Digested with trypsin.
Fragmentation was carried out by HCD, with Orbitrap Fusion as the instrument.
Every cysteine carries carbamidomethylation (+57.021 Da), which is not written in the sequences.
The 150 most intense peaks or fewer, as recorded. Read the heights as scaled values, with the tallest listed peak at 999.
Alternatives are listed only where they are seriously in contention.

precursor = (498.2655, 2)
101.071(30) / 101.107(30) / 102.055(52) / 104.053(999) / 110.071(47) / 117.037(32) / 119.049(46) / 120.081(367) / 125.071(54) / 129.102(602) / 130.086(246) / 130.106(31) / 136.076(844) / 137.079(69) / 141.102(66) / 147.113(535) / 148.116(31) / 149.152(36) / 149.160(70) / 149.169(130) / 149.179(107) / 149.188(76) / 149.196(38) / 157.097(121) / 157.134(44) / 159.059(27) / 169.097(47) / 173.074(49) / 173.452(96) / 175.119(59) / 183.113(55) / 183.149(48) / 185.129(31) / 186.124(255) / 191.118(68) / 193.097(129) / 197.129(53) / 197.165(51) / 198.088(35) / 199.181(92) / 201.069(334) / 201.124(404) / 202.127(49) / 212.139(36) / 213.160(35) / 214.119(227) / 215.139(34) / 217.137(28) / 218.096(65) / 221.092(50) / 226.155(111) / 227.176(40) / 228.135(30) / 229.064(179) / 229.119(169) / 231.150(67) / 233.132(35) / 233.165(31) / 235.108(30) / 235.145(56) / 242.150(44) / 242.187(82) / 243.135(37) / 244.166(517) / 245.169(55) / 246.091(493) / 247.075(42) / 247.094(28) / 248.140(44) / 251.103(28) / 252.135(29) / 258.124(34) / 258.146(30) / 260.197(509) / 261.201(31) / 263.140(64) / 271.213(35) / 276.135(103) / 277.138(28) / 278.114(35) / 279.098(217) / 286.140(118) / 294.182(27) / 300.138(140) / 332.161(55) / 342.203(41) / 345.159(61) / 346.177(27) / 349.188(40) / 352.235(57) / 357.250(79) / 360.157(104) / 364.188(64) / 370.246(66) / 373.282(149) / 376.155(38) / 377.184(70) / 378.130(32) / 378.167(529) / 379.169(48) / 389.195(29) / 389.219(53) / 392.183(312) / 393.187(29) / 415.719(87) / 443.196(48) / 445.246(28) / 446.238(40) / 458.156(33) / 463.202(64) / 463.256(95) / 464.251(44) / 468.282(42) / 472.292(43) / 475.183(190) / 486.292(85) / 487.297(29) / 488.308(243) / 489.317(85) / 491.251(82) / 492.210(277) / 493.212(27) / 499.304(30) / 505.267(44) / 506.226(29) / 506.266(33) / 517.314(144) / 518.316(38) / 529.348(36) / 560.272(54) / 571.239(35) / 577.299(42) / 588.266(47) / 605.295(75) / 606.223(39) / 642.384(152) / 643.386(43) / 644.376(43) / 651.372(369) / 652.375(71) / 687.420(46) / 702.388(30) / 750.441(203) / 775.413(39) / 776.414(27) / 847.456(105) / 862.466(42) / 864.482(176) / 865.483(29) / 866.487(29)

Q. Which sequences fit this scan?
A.
1) MNVYDIIK: near certain

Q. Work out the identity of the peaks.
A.
immonium K	101.107
immonium M	104.053
y1-H2O	129.102
y1-NH3	130.086
y1-H2O isotope	130.106
immonium Y	136.076
immonium Y isotope	137.079
y1	147.113
y1 isotope	148.116
a2	218.096
b2-NH3	229.064
y2-H2O	242.187
b2	246.091
b2 isotope	247.094
y2	260.197
y2 isotope	261.201
DII internal	342.203
b3	345.159
y3	373.282
NVY internal	377.184
VYD internal	378.167
VYD internal isotope	379.169
YDI internal	392.183
YDI internal isotope	393.187
y4	488.308
VYDI internal	491.251
NVYD internal	492.210
NVYD internal isotope	493.212
YDII internal	505.267
b5-NH3	606.223
y5	651.372
y5 isotope	652.375
y6	750.441
y7-NH3	847.456
y7	864.482
y7 isotope	865.483
y7 2nd isotope	866.487

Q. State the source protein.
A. Large ribosomal subunit protein uL23 (rplW, Q8RIF7), residues 1 to 8.

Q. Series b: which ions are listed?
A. b2 and b3.

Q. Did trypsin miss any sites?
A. Zero missed sites.

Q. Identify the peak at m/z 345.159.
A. The identity of the m/z 345.159 peak is b3: the first 3 residues (MNV), charge 1+.